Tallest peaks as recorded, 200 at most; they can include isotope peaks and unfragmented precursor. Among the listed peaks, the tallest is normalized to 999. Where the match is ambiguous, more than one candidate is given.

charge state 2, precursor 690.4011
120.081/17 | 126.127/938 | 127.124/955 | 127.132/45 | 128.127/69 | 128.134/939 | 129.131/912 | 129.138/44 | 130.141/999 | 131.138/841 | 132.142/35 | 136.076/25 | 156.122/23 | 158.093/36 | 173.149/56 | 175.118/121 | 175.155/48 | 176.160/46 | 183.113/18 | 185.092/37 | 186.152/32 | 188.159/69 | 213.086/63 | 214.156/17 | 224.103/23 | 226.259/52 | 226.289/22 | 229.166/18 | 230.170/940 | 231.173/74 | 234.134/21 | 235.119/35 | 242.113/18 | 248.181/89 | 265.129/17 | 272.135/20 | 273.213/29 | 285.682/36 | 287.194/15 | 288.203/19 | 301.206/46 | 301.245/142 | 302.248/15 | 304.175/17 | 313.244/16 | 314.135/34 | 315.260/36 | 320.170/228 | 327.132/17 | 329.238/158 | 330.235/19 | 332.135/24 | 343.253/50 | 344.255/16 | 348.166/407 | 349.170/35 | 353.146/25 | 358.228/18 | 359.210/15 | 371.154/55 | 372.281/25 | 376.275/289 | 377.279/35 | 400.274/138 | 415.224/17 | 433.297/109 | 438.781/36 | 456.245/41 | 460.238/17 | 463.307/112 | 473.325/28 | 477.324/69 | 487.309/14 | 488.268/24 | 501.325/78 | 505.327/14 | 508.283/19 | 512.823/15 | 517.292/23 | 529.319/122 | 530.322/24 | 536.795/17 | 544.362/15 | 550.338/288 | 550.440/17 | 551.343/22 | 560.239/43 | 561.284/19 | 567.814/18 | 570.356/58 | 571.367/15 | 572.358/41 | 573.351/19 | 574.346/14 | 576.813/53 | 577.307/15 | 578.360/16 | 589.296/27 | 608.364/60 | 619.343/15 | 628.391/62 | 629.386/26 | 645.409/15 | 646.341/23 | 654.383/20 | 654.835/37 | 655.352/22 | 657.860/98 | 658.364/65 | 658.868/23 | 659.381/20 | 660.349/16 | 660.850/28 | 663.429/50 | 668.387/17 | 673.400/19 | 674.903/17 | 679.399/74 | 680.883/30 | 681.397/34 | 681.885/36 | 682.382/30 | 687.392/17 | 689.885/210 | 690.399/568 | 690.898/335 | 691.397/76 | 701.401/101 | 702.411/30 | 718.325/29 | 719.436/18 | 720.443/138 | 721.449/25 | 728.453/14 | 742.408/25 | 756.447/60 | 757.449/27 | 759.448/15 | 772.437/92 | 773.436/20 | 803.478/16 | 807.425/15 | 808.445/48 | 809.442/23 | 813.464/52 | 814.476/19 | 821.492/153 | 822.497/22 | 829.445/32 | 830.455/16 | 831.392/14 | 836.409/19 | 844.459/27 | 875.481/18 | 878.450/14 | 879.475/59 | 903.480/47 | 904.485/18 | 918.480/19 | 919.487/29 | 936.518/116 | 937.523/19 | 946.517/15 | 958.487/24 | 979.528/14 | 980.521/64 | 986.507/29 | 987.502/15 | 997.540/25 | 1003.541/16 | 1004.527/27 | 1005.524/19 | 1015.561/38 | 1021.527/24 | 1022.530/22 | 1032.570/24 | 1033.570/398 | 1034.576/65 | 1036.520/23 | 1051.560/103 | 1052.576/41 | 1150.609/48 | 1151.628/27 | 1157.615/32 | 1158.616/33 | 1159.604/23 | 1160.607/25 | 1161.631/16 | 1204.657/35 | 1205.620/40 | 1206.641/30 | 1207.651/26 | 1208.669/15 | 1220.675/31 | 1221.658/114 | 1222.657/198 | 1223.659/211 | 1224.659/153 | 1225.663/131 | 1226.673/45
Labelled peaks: reporter ion (130.14), reporter ion (127.12), intact tag (230.17), reporter ion (128.13), reporter ion (126.13), reporter ion (129.13), reporter ion (131.14), parent^2 (690.40), parent^2+i (690.90), y1 (376.28), b1 (329.24), a1 (301.25), b2 (400.27), y8 (1051.56), b5 (701.40), b6 (772.44), b3 (501.33), parent^2+2i (691.40), intact tag+i (231.17), y4 (679.40), y2 (477.32), reporter ion (128.13), y7 (980.52), y3 (608.36), y6 (879.48), y5 (808.45), b7 (903.48), reporter ion (127.13), reporter ion (129.14), b4 (572.36), parent-NH3^2 (681.89), y1+i (377.28), reporter ion+i (132.14), parent-H2O^2 (681.40), b5+i (702.41), parent-NH3^2+i (682.38), b8-H2O (986.51), a3 (473.33), b8 (1004.53), a2 (372.28), y5+i (809.44), b6+i (773.44), b8+i (1005.52), a7 (875.48), b7+i (904.49), a4 (544.36), a1+i (302.25), b8-H2O+i (987.50)
Possible identities:
#1 [+229.1629]-VATAEAMTK[+229.1629]	confident, 99%
Mods: a TMT 6/10/11-plex tag on the N-terminus and a TMT 6/10/11-plex tag on K9 | Error: -1.4 ppm | Intensity explained: 58% | Bonds covered: 8 of 8 | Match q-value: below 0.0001 | Source protein: BLOC-2 complex member HPS5 (HPS5, Q9UPZ3) | Species: Homo sapiens | Precursor neutral mass: 1378.788 Da | Residues whose order the peaks leave open: none

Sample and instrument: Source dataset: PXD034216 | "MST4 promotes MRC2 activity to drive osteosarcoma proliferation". Species of origin: Homo sapiens. Proteins were cut into peptides with trypsin. Instrument: Orbitrap Fusion (fragmentation by HCD).